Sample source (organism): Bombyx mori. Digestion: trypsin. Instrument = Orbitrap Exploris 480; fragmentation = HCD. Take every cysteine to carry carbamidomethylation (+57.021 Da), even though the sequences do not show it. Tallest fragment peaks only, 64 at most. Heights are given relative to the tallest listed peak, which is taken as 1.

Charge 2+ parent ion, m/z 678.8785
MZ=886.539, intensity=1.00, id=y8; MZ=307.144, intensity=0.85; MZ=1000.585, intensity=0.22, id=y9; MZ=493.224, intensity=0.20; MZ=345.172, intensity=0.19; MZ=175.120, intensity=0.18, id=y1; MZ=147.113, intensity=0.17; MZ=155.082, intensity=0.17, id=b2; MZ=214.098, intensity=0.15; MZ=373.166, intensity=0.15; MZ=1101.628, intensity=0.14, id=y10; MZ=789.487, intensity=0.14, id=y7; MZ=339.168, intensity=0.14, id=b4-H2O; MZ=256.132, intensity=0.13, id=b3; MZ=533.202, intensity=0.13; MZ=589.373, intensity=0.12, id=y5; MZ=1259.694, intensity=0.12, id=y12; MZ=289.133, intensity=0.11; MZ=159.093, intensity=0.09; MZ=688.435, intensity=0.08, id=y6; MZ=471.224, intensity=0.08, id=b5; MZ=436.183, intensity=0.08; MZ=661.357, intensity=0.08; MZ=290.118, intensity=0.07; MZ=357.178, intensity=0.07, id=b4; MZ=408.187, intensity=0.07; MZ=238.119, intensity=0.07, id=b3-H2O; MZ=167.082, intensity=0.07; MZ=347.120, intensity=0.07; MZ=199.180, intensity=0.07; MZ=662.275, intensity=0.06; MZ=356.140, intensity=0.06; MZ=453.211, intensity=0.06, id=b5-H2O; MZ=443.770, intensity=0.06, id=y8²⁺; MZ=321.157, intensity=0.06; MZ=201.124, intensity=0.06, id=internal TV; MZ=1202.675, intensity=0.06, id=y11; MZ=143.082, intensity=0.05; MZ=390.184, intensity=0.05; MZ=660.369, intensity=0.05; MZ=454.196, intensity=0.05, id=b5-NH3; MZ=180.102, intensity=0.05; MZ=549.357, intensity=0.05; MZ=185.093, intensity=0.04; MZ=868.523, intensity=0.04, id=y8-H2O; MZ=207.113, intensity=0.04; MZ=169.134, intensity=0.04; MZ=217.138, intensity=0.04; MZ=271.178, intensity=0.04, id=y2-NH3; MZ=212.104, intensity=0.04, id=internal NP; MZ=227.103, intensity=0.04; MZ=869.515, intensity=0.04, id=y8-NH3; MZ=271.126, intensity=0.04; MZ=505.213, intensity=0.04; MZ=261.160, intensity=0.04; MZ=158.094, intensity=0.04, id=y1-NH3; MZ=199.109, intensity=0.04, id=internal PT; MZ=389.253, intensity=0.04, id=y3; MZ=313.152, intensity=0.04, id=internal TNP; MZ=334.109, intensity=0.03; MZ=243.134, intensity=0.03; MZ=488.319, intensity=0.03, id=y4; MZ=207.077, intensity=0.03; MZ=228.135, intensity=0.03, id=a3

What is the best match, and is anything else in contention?
  PGTTNPTVTVTLR - secure